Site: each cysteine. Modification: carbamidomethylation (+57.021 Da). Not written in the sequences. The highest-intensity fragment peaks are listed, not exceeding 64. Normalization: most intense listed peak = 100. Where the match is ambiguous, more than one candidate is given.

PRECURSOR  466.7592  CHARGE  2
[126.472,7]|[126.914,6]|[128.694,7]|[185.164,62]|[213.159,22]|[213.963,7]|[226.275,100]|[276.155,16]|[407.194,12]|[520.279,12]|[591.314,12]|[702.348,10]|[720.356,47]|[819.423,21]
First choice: IVEALMEK
Match probability: 0.99
Modified residues: none | Share of listed intensity explained: 63% | Bond coverage: 6 of 7 | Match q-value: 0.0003 | Observed mass: 931.504 Da | Stretches of unproven order: E7-K8
Labelled peaks: 185.164 = a2, 213.159 = b2, 276.155 = y2, 407.194 = y3, 520.279 = y4, 591.314 = y5, 702.348 = y6-18, 720.356 = y6, 819.423 = y7

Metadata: The study covers Synechocystis sp. PCC 6803 and Chlamydomonas reinhardtii. The sample: extract: co-immunoprecipitation eluate, in-gel trypsin digest. The proteins were cleaved with trypsin. Fragmentation: HCD.